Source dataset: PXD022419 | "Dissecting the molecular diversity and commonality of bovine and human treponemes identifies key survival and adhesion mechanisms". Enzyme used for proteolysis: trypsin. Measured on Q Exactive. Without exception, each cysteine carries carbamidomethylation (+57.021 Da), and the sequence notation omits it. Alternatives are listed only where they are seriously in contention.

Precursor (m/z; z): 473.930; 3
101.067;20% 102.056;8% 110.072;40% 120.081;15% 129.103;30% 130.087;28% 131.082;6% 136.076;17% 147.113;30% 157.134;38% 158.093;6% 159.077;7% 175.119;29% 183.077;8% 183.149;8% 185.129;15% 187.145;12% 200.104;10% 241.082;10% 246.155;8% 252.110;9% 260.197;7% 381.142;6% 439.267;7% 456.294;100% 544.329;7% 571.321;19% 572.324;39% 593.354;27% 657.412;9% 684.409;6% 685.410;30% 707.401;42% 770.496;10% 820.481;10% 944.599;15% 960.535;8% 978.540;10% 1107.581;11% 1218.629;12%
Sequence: LAQEGTINHPIAR (confidence 99%)
Mods: none | Formula: C61H102N20O19 | Share of listed intensity explained: 54% | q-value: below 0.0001 | Stretches of unproven order: L1-A2, Q3-E4, G5-T6, P10-I11
Interpreted peaks: 175.119 [y1] | 246.155 [y2] | 456.294 [y4] | 593.354 [y5] | 707.401 [y6] | 820.481 [y7] | 978.540 [y9] | 185.129 [b2] | 158.093 [y1-NH3] | 439.267 [y4-NH3] | 960.535 [y9-H2O] | 1218.629 [y11-NH3] | 157.134 [a2] | 131.082 [internal-GT-CO] | 159.077 [internal-GT] | 200.104 [internal-AQ] | 252.110 [internal-NH] | 102.056 [E immonium] | 110.072 [H immonium]